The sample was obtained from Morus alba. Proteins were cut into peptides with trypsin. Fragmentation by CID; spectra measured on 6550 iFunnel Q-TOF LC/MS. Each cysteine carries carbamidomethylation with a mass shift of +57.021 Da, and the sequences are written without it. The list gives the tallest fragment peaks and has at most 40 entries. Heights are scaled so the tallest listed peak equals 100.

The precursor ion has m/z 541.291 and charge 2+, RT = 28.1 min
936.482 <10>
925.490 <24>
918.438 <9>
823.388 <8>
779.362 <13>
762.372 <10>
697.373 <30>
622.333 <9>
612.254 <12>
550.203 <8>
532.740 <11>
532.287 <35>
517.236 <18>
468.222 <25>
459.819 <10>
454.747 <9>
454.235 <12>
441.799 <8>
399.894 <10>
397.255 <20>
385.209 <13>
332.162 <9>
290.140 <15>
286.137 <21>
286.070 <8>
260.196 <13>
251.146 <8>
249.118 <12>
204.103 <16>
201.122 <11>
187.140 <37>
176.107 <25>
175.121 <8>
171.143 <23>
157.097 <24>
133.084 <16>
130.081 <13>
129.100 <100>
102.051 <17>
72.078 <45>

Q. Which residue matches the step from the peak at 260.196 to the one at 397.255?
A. Delta = 137.059; match: histidine (H) (residue mass 137.059).

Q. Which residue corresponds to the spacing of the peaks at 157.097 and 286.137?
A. gap=129.040; residue=glutamate (E); residue mass=129.043

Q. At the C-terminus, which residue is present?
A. Lysine (K).

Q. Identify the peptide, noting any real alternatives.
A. GVEVYHHLK
Conf.: 95%

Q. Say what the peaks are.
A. 129.100 a2 | 157.097 b2 | 260.196 y2 | 286.137 b3 | 385.209 b4 | 397.255 y3 | 454.235 y7-H2O++ | 532.287 prec-H2O++ | 697.373 y5 | 925.490 y7

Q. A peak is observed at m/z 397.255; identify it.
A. m/z 397.255 is assigned as y3, that is, the last 3 residues (HLK), charge 1+.